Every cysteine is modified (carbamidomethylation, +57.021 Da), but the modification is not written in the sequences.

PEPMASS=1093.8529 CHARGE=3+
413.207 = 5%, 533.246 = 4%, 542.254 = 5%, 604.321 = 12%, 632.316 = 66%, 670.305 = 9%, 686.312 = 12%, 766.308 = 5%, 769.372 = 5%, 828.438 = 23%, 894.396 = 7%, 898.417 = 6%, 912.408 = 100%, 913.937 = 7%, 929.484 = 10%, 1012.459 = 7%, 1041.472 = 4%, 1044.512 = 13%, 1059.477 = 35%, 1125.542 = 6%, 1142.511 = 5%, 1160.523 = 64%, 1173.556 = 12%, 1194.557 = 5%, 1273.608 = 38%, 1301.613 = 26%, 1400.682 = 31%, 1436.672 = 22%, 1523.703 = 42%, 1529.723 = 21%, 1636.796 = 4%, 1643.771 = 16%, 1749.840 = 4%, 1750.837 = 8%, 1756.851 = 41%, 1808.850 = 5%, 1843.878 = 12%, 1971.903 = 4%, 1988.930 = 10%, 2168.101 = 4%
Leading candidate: DRFNVPVTDEQVENLSYITFPEGSEEHK
Probability correct: 99%
Modifications: none | Molecular formula: C144H215N37O51 | Monoisotopic mass: 3278.5368 Da | Source protein: Pyruvate dehydrogenase E1 component (aceE, A0A330GE00) | Order not fixed by the main ion series: D1-N4, P6-V7, P21-E22, G23-S24, E25-K28
Ion assignments: 413.21 [internal-PVTD], 533.25 [b4], 542.25 [y4], 604.32 [a5], 632.32 [b5], 670.31 [internal-PVTDEQ], 686.31 [y6], 828.44 [b7], 894.40 [y8-H2O], 912.41 [y8], 913.94 [b16-NH3(2+)], 929.48 [b8], 1041.47 [y9-H2O], 1044.51 [b9], 1059.48 [y9], 1142.51 [y10-H2O], 1160.52 [y10], 1173.56 [b10], 1273.61 [y11], 1301.61 [b11], 1400.68 [b12], 1436.67 [y12], 1523.70 [y13], 1529.72 [b13], 1636.80 [y14], 1643.77 [b14], 1750.84 [y15], 1756.85 [b15], 1843.88 [b16], 1988.93 [b17-H2O]

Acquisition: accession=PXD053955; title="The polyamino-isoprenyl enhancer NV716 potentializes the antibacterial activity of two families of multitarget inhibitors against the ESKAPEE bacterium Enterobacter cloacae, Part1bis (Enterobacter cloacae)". The sample was sourced from Enterobacter cloacae. The sample: strain: ATCC 23355; material: cell lysate; extract: streptavidin enrichment of click-labelled proteins. The protease here was trypsin. Tandem mass spectra were obtained on Q Exactive Plus. These are deconvoluted peaks, so an ion of higher charge, the precursor included, can appear at its 1+ m/z.